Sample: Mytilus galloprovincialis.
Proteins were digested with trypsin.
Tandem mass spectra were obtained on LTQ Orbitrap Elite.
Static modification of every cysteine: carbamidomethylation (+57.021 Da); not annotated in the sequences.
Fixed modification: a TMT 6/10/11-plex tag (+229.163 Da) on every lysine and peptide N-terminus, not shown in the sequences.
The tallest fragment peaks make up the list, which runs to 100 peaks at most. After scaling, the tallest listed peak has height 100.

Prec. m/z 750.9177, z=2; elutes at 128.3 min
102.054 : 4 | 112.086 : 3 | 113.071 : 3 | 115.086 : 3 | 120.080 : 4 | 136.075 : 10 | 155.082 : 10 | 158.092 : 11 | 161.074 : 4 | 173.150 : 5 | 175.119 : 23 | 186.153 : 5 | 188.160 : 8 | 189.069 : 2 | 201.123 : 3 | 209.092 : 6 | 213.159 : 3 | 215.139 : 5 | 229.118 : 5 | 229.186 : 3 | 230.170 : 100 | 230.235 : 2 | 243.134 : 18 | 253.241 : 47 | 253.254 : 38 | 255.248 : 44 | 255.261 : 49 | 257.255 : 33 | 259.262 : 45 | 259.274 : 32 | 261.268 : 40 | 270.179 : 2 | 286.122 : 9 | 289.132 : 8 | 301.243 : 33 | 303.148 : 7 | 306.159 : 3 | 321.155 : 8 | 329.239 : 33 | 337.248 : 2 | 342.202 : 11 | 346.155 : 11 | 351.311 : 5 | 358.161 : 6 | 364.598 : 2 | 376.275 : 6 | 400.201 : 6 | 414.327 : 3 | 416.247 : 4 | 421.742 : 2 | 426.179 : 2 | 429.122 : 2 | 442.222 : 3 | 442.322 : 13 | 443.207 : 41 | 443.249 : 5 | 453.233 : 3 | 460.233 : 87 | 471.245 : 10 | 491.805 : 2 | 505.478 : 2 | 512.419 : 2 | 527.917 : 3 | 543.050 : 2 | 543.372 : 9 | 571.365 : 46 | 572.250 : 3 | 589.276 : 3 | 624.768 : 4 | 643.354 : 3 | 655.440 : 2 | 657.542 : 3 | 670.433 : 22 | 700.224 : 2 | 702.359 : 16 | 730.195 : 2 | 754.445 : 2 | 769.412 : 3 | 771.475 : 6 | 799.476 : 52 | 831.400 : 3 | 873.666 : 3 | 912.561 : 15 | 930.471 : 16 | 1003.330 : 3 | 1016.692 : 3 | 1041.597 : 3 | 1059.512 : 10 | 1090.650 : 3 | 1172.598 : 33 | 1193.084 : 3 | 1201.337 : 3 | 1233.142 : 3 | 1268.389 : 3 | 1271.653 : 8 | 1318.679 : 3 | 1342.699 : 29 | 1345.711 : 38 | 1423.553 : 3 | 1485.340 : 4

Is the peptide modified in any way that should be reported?
The answer is no.

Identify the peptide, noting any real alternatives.
VLEVEIEPGMR
Assignment confidence: 99%

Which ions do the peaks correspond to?
tag ion = 230.17 | y(4) = 460.23 | b(5) = 799.48 | b(3) = 571.37 | y(4)-NH3 = 443.21 | b(1) = 329.24 | y(10) = 1172.60 | a(1) = 301.24 | y(1) = 175.12 | b(4) = 670.43 | y(6) = 702.36 | y(8) = 930.47 | b(6) = 912.56 | b(2) = 442.32 | y(1)-NH3 = 158.09 | int LEV = 342.20 | y(3)-NH3 = 346.16 | int LEVE = 471.25 | y(9) = 1059.51 | a(3) = 543.37 | int PGM = 286.12 | y(2)-NH3 = 289.13 | int EVE = 358.16 | a(5) = 771.48 | imm. E = 102.05 | y(5) = 589.28 | y(4)-H2O = 442.22 | y(5)-NH3 = 572.25 | b(7) = 1041.60 | y(2) = 306.16 | y(7) = 831.40 | imm. R-NH3 = 112.09 | a(2) = 414.33

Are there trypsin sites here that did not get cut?
Count: 0.